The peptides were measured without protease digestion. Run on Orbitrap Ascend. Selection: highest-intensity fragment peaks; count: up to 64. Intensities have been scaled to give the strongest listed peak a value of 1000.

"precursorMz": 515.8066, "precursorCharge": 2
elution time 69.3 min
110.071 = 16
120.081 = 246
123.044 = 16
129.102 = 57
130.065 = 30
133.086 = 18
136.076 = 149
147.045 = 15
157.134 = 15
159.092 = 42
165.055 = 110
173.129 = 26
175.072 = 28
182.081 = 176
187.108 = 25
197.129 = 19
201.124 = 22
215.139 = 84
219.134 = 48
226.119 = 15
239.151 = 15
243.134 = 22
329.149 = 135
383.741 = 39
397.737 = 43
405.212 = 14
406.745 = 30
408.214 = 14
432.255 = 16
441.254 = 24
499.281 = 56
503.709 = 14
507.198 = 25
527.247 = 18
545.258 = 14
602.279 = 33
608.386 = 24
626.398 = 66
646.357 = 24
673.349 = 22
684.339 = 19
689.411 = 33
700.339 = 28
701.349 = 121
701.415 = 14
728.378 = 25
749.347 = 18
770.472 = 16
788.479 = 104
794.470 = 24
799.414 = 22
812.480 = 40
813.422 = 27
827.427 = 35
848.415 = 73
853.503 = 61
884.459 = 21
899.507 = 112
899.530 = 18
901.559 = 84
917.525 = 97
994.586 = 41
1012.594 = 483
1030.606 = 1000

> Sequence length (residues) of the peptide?
The peptide has 8 residues.

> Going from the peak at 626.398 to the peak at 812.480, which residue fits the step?
Delta = 186.082; match: tryptophan (W) (residue mass 186.079).

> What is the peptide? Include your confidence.
ELVRKWSL
Match probability: 99%

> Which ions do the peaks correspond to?
219.13 is y2; 405.21 is y3; 689.41 is y5; 788.48 is y6; 901.56 is y7; 243.13 is b2; 626.40 is b5; 812.48 is b6; 406.75 is b6(2+); 899.51 is b7; 201.12 is y2-H2O; 770.47 is y6-H2O; 608.39 is b5-H2O; 794.47 is b6-H2O; 397.74 is b6-H2O(2+); 441.25 is b7-H2O(2+); 215.14 is a2; 1030.61 is p; 159.09 is imm. W
Probably co-isolated: DSDKVGVFY (2+), giving 182.08 is y1; 329.15 is y2; 545.26 is b5; 602.28 is b6; 701.35 is b7; 827.43 is y7; 848.42 is b8